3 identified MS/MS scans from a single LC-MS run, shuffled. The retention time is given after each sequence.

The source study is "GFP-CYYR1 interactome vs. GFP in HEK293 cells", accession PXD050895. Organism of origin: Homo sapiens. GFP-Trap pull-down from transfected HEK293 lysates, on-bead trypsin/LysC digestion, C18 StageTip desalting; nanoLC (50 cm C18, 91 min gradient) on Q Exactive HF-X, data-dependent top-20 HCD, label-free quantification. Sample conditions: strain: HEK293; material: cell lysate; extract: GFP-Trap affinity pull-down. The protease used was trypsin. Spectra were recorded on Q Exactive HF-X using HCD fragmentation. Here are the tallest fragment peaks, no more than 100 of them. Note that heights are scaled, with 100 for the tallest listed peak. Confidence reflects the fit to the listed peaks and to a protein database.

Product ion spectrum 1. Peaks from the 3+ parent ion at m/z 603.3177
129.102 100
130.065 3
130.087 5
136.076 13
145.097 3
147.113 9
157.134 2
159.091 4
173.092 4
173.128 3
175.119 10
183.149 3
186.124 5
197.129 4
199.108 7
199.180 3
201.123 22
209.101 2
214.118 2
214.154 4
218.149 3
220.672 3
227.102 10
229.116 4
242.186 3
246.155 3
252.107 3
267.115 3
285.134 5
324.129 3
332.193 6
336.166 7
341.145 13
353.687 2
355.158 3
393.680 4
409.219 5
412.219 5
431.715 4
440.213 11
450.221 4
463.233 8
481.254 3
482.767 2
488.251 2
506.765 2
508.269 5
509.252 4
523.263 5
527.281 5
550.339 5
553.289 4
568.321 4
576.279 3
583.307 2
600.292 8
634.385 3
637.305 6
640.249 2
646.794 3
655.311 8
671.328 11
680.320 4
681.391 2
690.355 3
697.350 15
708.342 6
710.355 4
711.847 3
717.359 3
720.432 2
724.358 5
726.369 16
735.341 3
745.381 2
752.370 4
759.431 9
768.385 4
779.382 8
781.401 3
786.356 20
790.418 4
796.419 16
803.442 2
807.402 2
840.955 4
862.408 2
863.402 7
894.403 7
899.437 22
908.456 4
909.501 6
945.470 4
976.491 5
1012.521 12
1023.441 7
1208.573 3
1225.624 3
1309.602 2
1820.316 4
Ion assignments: 129.102 (y1-18), 130.087 (y1-17), 147.113 (y1), 201.123 (a2), 218.149 (y2), 229.116 (b2), 324.129 (int. DAH), 332.193 (y3), 336.166 (y6^2), 341.145 (int. PEN), 393.680 (y7^2), 440.213 (int. PENV), 450.221 (y8^2), 463.233 (y4), 506.765 (y9^2), 527.281 (y14^3), 583.307 (b5), 600.292 (y5), 671.328 (y6), 680.320 (b6-17), 697.350 (b6), 717.359 (y13-18^2), 726.369 (y13^2), 786.356 (y7), 790.418 (y14^2), 796.419 (b7), 899.437 (y8), 909.501 (b8), 1012.521 (y9), 1225.624 (y11)
Top hit: DLKPENVLLDAHMNAK, very strong, 99%
RT: 54.3 min

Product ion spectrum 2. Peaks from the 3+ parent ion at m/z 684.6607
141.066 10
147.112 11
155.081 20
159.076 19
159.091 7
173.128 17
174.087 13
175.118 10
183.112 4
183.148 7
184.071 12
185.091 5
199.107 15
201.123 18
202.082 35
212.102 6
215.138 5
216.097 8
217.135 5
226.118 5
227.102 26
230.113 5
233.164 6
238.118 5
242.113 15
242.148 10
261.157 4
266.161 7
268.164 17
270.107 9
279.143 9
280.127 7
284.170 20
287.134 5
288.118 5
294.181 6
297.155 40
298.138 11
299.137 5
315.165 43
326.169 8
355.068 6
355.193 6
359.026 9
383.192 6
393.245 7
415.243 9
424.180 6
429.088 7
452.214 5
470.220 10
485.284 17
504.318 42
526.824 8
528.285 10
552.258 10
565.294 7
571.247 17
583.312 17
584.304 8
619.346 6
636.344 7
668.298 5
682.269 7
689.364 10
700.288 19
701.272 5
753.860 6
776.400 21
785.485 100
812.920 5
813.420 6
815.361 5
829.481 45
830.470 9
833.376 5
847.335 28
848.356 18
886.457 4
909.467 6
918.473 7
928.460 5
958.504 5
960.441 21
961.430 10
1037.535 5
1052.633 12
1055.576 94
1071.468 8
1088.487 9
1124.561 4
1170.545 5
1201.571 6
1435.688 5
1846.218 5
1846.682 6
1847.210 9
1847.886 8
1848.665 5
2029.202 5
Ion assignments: 141.066 (b2-18), 147.112 (y1), 159.076 (b2), 242.113 (b3-18), 266.161 (y2-18), 284.170 (y2), 299.137 (b4-18), 424.180 (y7^2), 571.247 (y5), 682.269 (y6-18), 700.288 (y6), 753.860 (y13^2), 833.376 (b9-18), 960.441 (y8), 1071.468 (y9-17), 1088.487 (y9), 1201.571 (y10), 1435.688 (y12)
Top hit: GTTGTQASFLQLFEGDDHK, very strong, 99%
Apparently also in the isolation window: NSIPEPIDPLFK/2 at m/z 685.37, with 202.082 (b2), 294.181 (y2), 315.165 (b3), 504.318 (y4), 619.346 (y5), 829.481 (y7), 1055.576 (y9)
RT: 73.0 min

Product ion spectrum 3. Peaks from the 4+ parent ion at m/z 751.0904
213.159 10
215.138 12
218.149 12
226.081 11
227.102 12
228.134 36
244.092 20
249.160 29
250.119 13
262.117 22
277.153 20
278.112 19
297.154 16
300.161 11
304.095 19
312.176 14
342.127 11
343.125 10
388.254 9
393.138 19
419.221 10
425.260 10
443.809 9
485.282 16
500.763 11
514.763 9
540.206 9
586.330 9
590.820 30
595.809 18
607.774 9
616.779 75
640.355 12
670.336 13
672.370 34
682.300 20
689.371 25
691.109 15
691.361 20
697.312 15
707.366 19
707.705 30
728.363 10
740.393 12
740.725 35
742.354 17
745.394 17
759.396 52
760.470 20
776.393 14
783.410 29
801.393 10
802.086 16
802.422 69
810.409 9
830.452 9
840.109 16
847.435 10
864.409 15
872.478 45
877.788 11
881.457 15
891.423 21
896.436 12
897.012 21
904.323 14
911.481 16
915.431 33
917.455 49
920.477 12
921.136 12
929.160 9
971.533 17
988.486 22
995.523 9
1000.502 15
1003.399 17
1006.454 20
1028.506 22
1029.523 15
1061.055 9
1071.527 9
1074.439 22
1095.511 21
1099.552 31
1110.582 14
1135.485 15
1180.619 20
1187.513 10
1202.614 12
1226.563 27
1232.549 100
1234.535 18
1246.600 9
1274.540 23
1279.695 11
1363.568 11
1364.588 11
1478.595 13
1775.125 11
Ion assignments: 304.095 (b3), 312.176 (y2), 342.127 (int. PED), 393.138 (int. NYD), 425.260 (y3), 514.763 (b9^2), 540.206 (int. FNYD), 607.774 (y10-18^2), 616.779 (y10^2), 682.300 (y11^2), 689.371 (y5), 801.393 (b7), 891.423 (y7), 915.431 (b8), 1006.454 (y8), 1028.506 (b9), 1099.552 (b10), 1135.485 (y9), 1232.549 (y10), 1478.595 (y12)
Top hit: GMDIERVNIAFNYDMPEDSDTYLHR, very strong, 99%
Apparently also in the isolation window: LLSRPQDALEGVVLSPSLEAR/3 at m/z 750.75, with 672.370 (y6), 759.396 (y7), 872.478 (y8), 1180.619 (b11), 1279.695 (b12)
RT: 74.2 min